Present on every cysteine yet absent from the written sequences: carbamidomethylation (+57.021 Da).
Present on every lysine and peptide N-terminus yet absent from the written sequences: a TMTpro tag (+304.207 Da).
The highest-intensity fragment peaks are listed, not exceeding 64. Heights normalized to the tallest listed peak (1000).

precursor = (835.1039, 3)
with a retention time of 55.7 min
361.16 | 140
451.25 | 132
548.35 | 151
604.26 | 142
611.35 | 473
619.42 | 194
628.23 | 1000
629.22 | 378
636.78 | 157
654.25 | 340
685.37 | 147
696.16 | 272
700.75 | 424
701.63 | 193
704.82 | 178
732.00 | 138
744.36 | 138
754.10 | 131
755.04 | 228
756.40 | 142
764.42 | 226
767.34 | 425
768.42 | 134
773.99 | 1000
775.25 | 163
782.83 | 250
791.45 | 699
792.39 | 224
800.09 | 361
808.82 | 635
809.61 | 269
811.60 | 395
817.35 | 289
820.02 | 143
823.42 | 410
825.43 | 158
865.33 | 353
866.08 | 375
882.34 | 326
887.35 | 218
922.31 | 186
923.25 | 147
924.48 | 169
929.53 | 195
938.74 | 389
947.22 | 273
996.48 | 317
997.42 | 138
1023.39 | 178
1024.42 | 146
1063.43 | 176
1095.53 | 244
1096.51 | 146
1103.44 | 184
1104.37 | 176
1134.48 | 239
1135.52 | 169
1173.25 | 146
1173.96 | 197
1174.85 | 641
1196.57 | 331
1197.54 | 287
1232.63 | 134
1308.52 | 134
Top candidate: ALDSTTVAAHESEIYCK (0.99)
Monoisotopic mass: 2502.2921 Da; Precursor mass error: -0.9 ppm; Intensity explained: 27%; Backbone bonds with an ion: 10 of 16; Protein's organism: Homo sapiens; Observed mass: 2502.290 Da; Order not fixed by the main ion series: A1-D3, S4-A8
Explained peaks: 808.82 b13++, 611.35 y2, 700.75 b11++, 800.09 b13-H2O++, 865.33 b14++, 947.22 b15++, 1134.48 b9, 764.42 a5, 887.35 y4, 1103.44 y6, 1063.43 b8, 1135.52 b9 isotope, 636.78 b10++, 685.37 y8++, 604.26 b3, 756.40 y10++ or y3-H2O, 744.36 b12++, 1232.63 y7, 451.25 y1

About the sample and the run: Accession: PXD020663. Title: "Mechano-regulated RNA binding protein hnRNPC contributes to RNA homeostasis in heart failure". The origin of the sample is Homo sapiens. Proteolysis: trypsin. MS2 spectra: CID, acquired on Orbitrap Fusion Lumos. Low-resolution MS/MS; allow 0.5 m/z on fragment masses.